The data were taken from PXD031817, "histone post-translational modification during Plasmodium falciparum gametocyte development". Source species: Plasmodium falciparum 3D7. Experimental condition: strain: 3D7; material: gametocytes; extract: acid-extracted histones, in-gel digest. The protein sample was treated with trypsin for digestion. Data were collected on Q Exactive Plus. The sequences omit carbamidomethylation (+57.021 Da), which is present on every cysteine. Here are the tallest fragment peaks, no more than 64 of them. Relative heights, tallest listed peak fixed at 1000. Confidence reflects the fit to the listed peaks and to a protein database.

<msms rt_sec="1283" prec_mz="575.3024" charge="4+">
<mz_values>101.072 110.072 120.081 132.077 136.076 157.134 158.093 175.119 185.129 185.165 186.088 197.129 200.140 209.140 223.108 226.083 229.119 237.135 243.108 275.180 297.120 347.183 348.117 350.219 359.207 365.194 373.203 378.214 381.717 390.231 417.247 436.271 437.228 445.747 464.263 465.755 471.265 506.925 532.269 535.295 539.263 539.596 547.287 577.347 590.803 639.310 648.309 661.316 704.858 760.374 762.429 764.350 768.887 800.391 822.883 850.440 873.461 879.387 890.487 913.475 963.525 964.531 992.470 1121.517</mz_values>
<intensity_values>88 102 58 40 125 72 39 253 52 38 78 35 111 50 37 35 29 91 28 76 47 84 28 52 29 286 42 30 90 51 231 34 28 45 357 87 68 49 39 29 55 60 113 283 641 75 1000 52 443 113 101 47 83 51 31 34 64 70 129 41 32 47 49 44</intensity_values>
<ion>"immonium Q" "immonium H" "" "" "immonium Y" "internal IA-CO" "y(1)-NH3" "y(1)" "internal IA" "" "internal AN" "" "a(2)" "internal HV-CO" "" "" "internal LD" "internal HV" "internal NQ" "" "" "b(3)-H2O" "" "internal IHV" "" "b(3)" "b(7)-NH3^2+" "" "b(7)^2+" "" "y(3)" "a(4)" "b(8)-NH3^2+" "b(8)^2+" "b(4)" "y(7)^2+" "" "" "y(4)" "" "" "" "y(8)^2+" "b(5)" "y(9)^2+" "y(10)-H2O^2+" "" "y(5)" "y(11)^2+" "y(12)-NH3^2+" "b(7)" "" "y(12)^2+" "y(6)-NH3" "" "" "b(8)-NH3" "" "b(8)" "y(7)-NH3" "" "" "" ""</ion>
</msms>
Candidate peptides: {"NIHVIANQLDSYLREDLER": 0.99}
Molecular formula: C99H160N30O33
Calculated mass: 2297.1764 Da
Error: +1.8 ppm
Share of listed intensity explained: 69%
Bonds covered: 12 of 18
Protein match: 40S ribosomal protein S18, putative (PF3D7_1126200, Q8IIA2)
Precursor neutral mass: 2297.180 Da
Stretches of unproven order: N1-H3, A6-N7, L9-D10, L13-R14, L17-E18